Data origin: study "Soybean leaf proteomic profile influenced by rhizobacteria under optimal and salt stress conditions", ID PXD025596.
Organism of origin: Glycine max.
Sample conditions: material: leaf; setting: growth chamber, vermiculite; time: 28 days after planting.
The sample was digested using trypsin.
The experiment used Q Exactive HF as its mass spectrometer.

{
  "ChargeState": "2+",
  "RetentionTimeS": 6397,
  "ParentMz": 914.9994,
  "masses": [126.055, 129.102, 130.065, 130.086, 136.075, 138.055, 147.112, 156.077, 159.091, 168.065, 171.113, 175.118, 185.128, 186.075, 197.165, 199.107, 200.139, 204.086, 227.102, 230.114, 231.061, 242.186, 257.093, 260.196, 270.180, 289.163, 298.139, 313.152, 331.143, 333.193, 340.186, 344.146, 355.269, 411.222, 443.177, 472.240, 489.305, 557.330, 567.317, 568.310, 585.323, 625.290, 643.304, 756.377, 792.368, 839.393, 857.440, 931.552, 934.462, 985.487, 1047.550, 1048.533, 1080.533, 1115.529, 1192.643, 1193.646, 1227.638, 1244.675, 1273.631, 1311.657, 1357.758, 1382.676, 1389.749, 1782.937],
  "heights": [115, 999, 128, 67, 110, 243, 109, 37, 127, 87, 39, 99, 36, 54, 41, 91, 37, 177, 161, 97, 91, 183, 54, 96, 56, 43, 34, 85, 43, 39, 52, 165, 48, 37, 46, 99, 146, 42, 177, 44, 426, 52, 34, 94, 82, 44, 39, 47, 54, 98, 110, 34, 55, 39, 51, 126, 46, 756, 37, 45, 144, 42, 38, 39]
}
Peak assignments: 129.102 = y1-H2O, 1244.675 = y11, 585.323 = b5, 242.186 = y2-H2O, 567.317 = b5-H2O, 344.146 = b3, 489.305 = y4, 1357.758 = y12, 147.112 = y1, 472.240 = b4, 260.196 = y2, 231.061 = b2, 130.086 = y1-NH3, 355.269 = LKL internal, 931.552 = y8, 443.177 = PTDE internal, 1227.638 = y11-NH3, 557.330 = a5
Match: DDLKLPTDESLLTQIK [0.99]
Molecular formula: C80H137N19O29
Theoretical neutral mass: 1827.9830 Da
Explained intensity: 53%
Bonds covered: 8 of 15
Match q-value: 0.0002
Precursor neutral mass: 1827.984 Da
Order not fixed by the main ion series: P6-D8, E9-L12, T13-Q14